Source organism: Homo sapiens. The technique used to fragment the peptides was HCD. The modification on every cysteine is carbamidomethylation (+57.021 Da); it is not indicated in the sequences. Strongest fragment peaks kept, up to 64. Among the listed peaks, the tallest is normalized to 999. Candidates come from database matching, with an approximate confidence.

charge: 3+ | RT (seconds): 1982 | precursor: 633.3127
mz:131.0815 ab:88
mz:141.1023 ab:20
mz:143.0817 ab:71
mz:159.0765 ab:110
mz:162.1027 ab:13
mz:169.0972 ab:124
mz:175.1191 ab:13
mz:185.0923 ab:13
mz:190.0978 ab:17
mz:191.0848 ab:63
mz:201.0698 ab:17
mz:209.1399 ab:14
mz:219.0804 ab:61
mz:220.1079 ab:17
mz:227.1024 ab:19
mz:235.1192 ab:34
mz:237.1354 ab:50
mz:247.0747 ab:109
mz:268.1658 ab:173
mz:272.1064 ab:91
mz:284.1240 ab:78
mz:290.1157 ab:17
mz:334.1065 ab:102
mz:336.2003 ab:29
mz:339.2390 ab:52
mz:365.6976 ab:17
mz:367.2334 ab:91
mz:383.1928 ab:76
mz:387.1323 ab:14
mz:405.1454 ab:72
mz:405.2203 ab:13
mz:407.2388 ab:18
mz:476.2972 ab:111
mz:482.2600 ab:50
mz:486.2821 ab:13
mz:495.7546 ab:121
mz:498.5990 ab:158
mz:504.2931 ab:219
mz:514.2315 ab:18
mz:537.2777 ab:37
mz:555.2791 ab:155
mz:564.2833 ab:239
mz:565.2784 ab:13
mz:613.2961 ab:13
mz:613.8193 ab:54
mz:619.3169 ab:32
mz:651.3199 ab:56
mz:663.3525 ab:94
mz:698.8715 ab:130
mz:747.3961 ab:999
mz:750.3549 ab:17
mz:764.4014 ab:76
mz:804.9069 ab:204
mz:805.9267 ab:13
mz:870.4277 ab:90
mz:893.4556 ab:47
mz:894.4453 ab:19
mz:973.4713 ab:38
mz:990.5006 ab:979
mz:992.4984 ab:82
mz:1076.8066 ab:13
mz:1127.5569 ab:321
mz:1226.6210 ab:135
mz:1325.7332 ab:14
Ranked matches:
1. ASMDPAVVHPELNGAAYR [confident, 99%]
Formula: C82H128N24O26S | Monoisotopic mass: 1896.9152 Da | Error: +0.5 ppm | Share of listed intensity explained: 89% | Source protein: C-terminal-binding protein 1 (CTBP1, Q13363) | Organism: Homo sapiens
Fragment assignments:
131.0815,a2
141.1023,int PA-CO
143.0817,int AA
159.0765,b2
169.0972,int PA
175.1191,y1
191.0848,int SM-CO
201.0698,int SM-H2O
209.1399,int VH-CO
219.0804,int SM
227.1024,int PE
235.1192,int HP
237.1354,int VH
247.0747,int MD
268.1658,int PAV
272.1064,b3-H2O
284.1240,int DPA
290.1157,b3
334.1065,int SMD
336.2003,int VVH
367.2334,int PAVV
383.1928,int DPAV
387.1323,b4-H2O
405.1454,b4
407.2388,int AVVH
495.7546,y9 2+
504.2931,int PAVVH
537.2777,y5
555.2791,y10-H2O 2+
564.2833,y10 2+
613.8193,y11 2+
651.3199,y6
663.3525,y12 2+
698.8715,y13 2+
747.3961,y14 2+
764.4014,y7
804.9069,y15 2+
870.4277,y16 2+
893.4556,y8
973.4713,y9-NH3
990.5006,y9
1127.5569,y10
1226.6210,y11